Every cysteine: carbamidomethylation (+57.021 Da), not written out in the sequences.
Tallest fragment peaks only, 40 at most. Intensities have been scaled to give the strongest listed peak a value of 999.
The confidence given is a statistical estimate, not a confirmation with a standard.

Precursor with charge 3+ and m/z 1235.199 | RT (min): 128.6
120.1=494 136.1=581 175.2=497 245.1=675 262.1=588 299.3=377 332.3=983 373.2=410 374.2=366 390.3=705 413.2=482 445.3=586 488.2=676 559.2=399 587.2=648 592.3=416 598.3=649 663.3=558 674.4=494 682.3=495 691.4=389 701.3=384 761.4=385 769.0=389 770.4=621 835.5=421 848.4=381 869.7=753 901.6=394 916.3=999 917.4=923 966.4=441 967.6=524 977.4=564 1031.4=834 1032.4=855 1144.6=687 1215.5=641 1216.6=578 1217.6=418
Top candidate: unidentified

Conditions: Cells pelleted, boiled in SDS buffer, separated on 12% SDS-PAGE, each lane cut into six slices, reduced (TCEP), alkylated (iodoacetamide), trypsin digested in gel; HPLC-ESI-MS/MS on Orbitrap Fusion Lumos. Proteolysis was carried out with trypsin. The spectra were recorded on Orbitrap Fusion Lumos. Fragment m/z values are accurate only to about 0.5.